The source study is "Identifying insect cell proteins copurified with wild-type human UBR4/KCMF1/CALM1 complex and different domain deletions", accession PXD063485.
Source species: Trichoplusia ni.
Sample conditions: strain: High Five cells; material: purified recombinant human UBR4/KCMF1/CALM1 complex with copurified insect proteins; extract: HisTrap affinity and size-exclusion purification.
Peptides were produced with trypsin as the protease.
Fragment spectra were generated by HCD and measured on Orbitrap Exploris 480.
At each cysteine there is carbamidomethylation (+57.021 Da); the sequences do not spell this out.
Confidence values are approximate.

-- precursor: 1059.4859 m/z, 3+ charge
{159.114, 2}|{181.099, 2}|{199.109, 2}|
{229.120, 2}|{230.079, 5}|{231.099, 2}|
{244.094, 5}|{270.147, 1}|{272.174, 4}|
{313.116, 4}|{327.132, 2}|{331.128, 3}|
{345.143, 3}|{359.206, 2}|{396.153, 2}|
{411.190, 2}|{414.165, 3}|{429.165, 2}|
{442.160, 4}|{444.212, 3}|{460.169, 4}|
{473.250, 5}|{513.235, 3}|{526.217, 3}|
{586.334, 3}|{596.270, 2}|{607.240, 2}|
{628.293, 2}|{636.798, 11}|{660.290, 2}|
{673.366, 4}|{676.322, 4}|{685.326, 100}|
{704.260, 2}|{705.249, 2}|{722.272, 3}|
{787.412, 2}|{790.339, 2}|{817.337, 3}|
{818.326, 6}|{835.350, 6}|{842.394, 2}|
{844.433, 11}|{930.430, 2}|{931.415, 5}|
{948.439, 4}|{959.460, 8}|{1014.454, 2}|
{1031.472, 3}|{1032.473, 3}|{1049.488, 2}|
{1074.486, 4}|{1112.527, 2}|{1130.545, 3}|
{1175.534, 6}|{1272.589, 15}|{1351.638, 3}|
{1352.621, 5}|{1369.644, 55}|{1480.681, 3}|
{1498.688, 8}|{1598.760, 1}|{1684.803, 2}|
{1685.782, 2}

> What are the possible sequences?
- DNTEFDLLTVNETSVEPPTDDGNSINSPR - confident, 99%

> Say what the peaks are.
y2: 272.174
y3: 359.206
y4: 473.250
y5: 586.334
y6: 673.366
y7: 787.412
y8: 844.433
y9: 959.460
y10: 1074.486
y11: 1175.534
y12: 1272.589
y12^2: 636.798
y13: 1369.644
y13^2: 685.326
y14: 1498.688
y16: 1684.803
b2: 230.079
b3: 331.128
b4: 460.169
b5: 607.240
b6: 722.272
b7: 835.350
b8: 948.439
b9: 1049.488
y13-H2O: 1351.638
y13-NH3: 1352.621
y13-H2O^2: 676.322
y14-H2O: 1480.681
b3-H2O: 313.116
b4-H2O: 442.160
b6-H2O: 704.260
b6-NH3: 705.249
b7-H2O: 817.337
b7-NH3: 818.326
b8-H2O: 930.430
b8-NH3: 931.415
b9-H2O: 1031.472
b10-H2O: 1130.545
int(PT-H2O): 181.099
int(PT): 199.109
int(DL): 229.120
int(TE): 231.099
int(NE): 244.094
int(NTE-H2O): 327.132
int(NTE): 345.143
int(PPTD): 411.190
int(PTDD): 429.165
int(TVNE): 444.212
int(PPTDD): 526.217
b9-H2O M+1: 1032.473

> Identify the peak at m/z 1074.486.
The annotation at m/z 1074.486 is y10, which stands for the last 10 residues (DDGNSINSPR), charge 1+.

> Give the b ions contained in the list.
b2, b3, b4, b5, b6, b7, b8 and b9.

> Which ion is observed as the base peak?
m/z 685.326 is labelled y13^2, which refers to the last 13 residues (PPTDDGNSINSPR), charge 2+.